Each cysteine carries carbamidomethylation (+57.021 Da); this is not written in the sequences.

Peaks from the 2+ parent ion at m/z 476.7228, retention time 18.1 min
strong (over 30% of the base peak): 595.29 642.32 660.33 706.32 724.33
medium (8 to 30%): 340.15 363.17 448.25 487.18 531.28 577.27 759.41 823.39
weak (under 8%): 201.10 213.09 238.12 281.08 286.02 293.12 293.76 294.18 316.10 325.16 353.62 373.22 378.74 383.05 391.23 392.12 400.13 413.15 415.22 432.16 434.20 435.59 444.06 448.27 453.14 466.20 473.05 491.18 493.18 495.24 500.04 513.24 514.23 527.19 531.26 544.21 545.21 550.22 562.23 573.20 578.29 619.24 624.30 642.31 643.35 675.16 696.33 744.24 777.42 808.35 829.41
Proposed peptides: {"EVEM(ox)GPFK": "firm"}
Matched intensity: 54%; Cleavages seen: 6 of 7; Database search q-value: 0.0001; Neutral mass: 951.431 Da
Fragment annotation: [(294.18, "y2"), (340.15, "b3-H2O"), (373.22, "y3-H2O"), (391.23, "y3"), (448.25, "y4"), (487.18, "b4-H2O"), (544.21, "b5-H2O"), (595.29, "y5"), (660.33, "y6-CH4SO"), (706.32, "y6-H2O"), (724.33, "y6"), (823.39, "y7")]

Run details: Species of origin: Bos taurus. Sample conditions: strain: Holstein (donor dams); material: pooled embryos; setting: developed in vivo; time: 8-12 cell stage. enzyme=trypsin. Instrument | timsTOF Pro.